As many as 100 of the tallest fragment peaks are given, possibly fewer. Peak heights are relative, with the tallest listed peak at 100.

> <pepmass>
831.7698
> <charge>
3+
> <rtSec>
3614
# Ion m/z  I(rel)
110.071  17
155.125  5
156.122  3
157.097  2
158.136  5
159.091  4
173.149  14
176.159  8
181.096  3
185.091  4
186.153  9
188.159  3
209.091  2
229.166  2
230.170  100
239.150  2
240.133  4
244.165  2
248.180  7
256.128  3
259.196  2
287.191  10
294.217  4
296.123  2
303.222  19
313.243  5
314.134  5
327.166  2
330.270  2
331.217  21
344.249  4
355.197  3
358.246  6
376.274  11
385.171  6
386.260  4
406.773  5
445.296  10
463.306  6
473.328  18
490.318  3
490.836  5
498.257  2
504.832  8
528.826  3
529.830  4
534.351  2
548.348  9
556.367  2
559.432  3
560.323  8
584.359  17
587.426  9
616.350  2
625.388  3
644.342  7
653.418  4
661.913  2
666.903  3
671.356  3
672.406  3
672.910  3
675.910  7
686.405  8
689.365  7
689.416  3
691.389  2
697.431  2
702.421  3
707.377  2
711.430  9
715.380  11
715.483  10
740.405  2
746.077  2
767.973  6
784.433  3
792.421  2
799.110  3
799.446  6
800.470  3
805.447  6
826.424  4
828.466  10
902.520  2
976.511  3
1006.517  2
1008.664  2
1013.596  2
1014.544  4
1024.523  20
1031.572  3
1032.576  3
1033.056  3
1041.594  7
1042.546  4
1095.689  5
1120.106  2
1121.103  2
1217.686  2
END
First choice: [+229.1629]-TPSEALWK[+229.1629]PT[+79.9663]HEDSK[+229.1629]
Posterior probability: 65%
Other contenders: [+229.1629]-TPSEALWK[+229.1629]PTHEDS[+79.9663]K[+229.1629] (30%)
The peaks do not settle the modification site.
Source protein: General transcription factor 3C polypeptide 4 (GTF3C4, Q9UKN8)
Location: 591-605
Observed mass: 2492.288 Da
Peak assignments for the first candidate:
376.274: y1+ +K[+229.1629]
463.306: y2+ +S
707.377: y4+ +ED
331.217: b1+ +[+229.1629]-T
644.342: b4+ +PSE
715.380: b5+ +A
828.466: b6+ +L
1014.544: b7+ +W
686.405: b8++ +K[+229.1629]
445.296: y2-H2O+
560.323: y3-H2O+
689.365: y4-H2O+
826.424: y5-H2O+
1024.523: y7-H3PO4+
691.389: y8-H3PO4++
784.433: y9-H3PO4++
1033.056: y14-H3PO4++
303.222: a1+
616.350: a4+
800.470: a6+
799.110: precursor-H3PO4+++
296.123: internal PSE-H2O
314.134: internal PSE
385.171: internal PSEA
498.257: internal PSEAL
110.071: immonium H
159.091: immonium W
230.170: cleaved tag
799.446: precursor-H3PO4+++ M+1

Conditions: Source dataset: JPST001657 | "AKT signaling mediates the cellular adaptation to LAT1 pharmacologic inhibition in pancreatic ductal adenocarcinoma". Sample: Homo sapiens. Enzyme: trypsin. Acquisition instrument: Q Exactive.